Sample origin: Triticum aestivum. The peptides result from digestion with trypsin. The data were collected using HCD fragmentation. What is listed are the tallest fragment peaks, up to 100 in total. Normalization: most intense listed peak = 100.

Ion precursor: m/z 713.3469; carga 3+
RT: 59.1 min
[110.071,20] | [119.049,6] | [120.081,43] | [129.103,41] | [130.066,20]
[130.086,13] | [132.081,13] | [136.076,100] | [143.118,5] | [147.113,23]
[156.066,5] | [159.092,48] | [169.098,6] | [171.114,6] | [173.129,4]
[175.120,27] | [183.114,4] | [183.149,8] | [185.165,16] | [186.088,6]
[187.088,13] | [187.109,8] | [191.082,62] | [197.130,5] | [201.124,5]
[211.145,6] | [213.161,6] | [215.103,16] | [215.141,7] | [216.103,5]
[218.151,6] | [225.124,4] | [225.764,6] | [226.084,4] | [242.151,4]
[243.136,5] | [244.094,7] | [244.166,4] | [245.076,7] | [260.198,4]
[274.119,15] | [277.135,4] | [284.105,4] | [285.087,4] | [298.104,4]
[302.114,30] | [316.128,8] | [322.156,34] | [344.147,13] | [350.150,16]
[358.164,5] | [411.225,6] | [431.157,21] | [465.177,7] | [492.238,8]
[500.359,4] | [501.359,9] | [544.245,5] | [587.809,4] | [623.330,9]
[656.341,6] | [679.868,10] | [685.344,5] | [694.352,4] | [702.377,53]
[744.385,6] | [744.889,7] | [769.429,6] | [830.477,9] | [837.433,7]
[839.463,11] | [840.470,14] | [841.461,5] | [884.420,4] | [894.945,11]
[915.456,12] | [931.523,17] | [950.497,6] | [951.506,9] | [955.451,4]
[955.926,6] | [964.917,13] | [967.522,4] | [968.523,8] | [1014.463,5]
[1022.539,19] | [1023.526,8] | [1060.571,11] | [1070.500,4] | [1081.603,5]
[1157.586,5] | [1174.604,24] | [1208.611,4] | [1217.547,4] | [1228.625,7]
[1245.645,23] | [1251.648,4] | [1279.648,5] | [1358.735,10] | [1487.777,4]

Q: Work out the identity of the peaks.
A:
- imm. Y, 136.076
- y5, 702.377
- imm. W, 159.092
- a2, 322.156
- y1, 175.120
- y9, 1174.604
- y10, 1245.645
- int. DWE, 431.157
- y7, 931.523
- b2, 350.150
- y14^2+, 894.945
- y8, 1060.571
- y11, 1358.735
- y11^2+, 679.868
- y6, 830.477
- y10^2+, 623.330
- y3, 492.238
- y12^2+ isotope, 744.889
- b3, 465.177
- y10-NH3, 1228.625
- y13^2+, 837.433
- y12^2+, 744.385
- int. DWEL, 544.245
- y9-NH3, 1157.586
- y5-NH3, 685.344
- y9^2+, 587.809
- y12, 1487.777

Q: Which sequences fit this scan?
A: YWDWELANETKPIWMR (99%)

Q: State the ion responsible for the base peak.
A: mz=136.076; ion=imm. Y; description=the immonium ion of tyrosine